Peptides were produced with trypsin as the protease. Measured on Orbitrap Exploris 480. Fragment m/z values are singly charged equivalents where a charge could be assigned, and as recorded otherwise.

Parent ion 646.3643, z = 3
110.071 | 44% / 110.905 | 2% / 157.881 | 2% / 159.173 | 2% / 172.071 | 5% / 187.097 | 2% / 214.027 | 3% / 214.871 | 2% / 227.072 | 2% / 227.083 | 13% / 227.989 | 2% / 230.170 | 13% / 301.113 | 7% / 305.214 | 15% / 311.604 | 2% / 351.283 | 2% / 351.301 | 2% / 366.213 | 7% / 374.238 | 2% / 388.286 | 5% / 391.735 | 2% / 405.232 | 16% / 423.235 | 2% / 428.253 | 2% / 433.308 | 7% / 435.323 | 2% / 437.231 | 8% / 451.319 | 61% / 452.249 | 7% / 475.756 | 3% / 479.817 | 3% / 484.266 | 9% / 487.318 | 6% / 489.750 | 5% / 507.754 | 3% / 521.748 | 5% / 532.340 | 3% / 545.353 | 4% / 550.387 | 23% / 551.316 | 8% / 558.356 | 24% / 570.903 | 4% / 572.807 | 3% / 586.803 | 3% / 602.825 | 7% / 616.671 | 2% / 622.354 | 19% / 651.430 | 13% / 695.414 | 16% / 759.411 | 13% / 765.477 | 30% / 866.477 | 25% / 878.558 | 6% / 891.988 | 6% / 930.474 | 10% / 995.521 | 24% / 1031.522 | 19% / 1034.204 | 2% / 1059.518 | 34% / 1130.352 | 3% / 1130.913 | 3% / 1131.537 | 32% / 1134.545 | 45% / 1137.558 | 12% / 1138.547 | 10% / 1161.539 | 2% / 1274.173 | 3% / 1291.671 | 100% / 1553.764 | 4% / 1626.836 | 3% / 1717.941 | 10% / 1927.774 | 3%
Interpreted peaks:
  451.32 y1 +K[TMTpro]
  550.39 y2 +V
  651.43 y3 +T
  765.48 y4 +N
  878.56 y5 +I
  452.25 b1 +[TMTpro]-M[Oxidation]
  551.32 b2 +V
  622.35 b3 +A
  759.41 b4 +H
  437.23 b5(2+) +N
  930.47 b6 +G
  1059.52 b7 +E
  586.80 b8(2+) +I
  433.31 y1-H2O
  374.24 y4-H2O(2+)
  487.32 b2-CH4SO
  558.36 b3-CH4SO
  695.41 b4-CH4SO
  866.48 b6-CH4SO
  995.52 b7-CH4SO
  521.75 b7-NH3(2+)
  1031.52 a7
  301.11 int(NGE)
  110.07 imm. H
  305.21 tag ion
Peptide call: [TMTpro]-M[Oxidation]VAHNGEINTVK[TMTpro]
Posterior probability: 99%
Mods: a TMTpro tag on the N-terminus, oxidation on M1 and a TMTpro tag on K12 | Calculated monoisotopic mass: 1936.0697 Da | Share of listed intensity explained: 53% | Bonds covered: 11 of 11 | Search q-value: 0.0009 | Stretches of unproven order: none